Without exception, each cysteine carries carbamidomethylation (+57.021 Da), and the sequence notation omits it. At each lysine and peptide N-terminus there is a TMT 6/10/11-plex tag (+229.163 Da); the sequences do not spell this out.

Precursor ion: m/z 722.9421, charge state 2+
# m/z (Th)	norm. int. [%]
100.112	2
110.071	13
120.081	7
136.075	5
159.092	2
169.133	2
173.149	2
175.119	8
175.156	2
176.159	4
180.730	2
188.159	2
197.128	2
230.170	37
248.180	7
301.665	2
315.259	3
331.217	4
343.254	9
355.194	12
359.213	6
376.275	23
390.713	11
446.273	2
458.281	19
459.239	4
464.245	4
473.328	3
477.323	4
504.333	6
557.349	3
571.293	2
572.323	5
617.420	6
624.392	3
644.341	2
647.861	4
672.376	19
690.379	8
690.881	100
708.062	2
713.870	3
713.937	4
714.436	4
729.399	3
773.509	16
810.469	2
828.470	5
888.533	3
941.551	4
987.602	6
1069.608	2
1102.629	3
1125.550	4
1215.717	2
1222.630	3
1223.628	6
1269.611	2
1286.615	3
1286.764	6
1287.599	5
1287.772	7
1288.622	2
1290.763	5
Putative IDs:
* LDVDGVLQK (very strong, 99%)
Matched intensity: 38% | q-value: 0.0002
What each peak is:
230.170  tag ion
315.259  a1
343.254  b1
376.275  y1
458.281  b2
504.333  y2
557.349  b3
617.420  y3
672.376  b4
713.937  p-H2O^2+
714.436  p-H2O^2+ isotope
729.399  b5
773.509  y5
828.470  b6
888.533  y6
941.551  b7
987.602  y7
1069.608  b8
1102.629  y8

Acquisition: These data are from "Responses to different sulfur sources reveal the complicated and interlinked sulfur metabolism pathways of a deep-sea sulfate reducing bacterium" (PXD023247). Sample source (organism): Oceanidesulfovibrio marinus. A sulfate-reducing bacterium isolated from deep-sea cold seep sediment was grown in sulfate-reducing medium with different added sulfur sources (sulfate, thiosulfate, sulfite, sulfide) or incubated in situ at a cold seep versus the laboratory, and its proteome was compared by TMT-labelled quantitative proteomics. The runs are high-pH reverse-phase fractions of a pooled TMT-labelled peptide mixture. Sample conditions: run type: fraction series; strain: CS1; material: cells. Proteolysis: trypsin. The instrument in this experiment was Q Exactive Plus; ions were fragmented by HCD.